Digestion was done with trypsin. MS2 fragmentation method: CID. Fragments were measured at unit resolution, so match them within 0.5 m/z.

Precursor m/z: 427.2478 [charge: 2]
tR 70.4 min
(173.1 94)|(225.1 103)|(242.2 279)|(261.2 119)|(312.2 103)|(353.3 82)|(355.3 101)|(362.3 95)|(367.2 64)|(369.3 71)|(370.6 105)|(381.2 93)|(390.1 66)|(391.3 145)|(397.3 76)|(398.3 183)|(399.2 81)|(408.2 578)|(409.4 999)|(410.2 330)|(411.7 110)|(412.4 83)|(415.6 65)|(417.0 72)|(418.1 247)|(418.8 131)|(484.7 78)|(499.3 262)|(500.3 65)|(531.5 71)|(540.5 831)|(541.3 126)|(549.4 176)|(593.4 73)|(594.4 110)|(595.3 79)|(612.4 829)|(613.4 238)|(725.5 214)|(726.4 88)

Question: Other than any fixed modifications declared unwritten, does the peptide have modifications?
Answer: Modifications to report: none.

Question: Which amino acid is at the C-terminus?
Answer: Lysine, i.e. K.

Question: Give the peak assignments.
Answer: y2 +NK at 261.2; y3 +H at 398.3; y4 +T at 499.3; y5 +L at 612.4; b2 +LQ at 242.2; b3 +L at 355.3; b5 +TH at 593.4; y3-NH3 at 381.2; y5-H2O at 594.4; b2-NH3 at 225.1; y4 M+1 at 500.3; y5 M+1 at 613.4

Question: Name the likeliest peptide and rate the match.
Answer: LQLTHNK 99%

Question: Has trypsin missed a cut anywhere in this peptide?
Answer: No site was missed.

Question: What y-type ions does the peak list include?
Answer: y2, y3, y4 and y5.

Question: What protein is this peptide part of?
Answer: Lumican (LUM, P51884), residues 142 to 148.